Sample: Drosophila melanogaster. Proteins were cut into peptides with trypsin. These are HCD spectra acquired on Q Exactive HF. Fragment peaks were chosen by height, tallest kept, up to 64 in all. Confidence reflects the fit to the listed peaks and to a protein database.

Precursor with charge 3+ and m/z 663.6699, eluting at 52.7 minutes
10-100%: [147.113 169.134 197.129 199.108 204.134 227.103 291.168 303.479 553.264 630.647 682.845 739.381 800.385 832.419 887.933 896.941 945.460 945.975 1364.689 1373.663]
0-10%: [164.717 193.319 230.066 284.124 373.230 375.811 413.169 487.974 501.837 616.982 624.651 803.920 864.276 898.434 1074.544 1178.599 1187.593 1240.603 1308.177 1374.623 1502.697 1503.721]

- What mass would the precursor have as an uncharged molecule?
  Applying (m/z − 1.00728) × 3 yields 1987.988 Da.

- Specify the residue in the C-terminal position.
  Lysine (K)

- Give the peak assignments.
  147.113 = y(1) | 169.134 = a(2) | 197.129 = b(2) | 199.108 = PE-CO internal | 204.134 = y(2) | 227.103 = PE internal | 284.124 = PEG internal | 291.168 = y(3) | 413.169 = PEGE internal | 553.264 = y(5) | 630.647 = y(17)+++ | 682.845 = y(12)++ | 739.381 = y(13)++ | 832.419 = y(15)++ | 887.933 = y(16)-H2O++ | 896.941 = y(16)++ | 945.460 = y(17)++ | 1364.689 = y(12)

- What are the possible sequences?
  VPEGELGEQLRLDFDSGK
Certainty: secure, 99%